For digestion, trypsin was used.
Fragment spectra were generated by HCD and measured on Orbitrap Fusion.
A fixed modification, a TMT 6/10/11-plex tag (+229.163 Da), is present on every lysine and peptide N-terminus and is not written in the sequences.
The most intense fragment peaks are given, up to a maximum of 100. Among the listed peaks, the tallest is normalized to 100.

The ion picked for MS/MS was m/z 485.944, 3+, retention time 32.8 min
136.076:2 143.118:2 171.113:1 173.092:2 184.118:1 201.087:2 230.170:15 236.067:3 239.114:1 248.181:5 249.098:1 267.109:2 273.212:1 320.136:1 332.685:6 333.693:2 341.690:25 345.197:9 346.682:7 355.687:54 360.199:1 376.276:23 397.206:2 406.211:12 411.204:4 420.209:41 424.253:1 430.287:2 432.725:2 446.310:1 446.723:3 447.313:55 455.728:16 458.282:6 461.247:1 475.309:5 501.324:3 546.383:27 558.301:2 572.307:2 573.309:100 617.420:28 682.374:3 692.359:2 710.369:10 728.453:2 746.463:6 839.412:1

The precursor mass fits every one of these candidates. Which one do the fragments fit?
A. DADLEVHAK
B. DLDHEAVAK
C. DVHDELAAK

Option B, DLDHEAVAK. How many b and y ions does each candidate match? 3 for A, 13 for B and 3 for C.

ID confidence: confident
Assignments: y1 +K 376.276, y2 +A 447.313, y3 +V 546.383, y4 +A 617.420, y5 +E 746.463, b1 +D 345.197, b2 +L 458.282, b3 +D 573.309, b4 +H 710.369, b4 2+ 355.687, b5 +E 839.412, b5 2+ 420.209, b6 2+ +A 455.728, y5-H2O 728.453, b4-H2O 692.359, b4-H2O 2+ 346.682, b5-H2O 2+ 411.204, b6-H2O 2+ 446.723, a2 430.287, a4 682.374, int(AV-CO) 143.118, int(AV) 171.113, int(EA-CO) 173.092, int(EA) 201.087, int(HE-CO) 239.114, int(HE-H2O) 249.098, int(HE) 267.109, intact tag 230.170